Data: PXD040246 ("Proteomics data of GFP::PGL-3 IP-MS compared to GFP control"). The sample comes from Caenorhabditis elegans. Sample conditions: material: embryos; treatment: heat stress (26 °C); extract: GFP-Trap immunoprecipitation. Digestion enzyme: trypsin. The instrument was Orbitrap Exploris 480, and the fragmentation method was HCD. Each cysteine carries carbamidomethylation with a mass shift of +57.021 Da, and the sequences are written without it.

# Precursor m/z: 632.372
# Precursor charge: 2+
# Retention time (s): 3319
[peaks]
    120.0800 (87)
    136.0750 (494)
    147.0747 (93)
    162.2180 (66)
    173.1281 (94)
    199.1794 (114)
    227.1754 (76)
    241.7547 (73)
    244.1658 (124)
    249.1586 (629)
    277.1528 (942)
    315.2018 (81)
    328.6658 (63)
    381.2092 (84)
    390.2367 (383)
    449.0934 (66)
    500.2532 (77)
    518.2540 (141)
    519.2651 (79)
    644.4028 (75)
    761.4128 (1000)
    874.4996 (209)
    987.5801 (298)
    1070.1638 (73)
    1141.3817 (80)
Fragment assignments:
120.0800 Imm-F
136.0750 Imm-Y
199.1794 internal LL-CO
227.1754 internal LL
244.1658 y2
249.1586 a2
277.1528 b2
315.2018 y3
381.2092 y7^2
390.2367 b3
518.2540 internal PTTFA
761.4128 y7
874.4996 y8
987.5801 y9
Likeliest peptide: YLLIPTTFAPK - 0.99
Molecular formula: C63H98N12O15
Cleavages seen: 5 of 10
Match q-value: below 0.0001
Species: Caenorhabditis elegans
Neutral mass: 1262.729 Da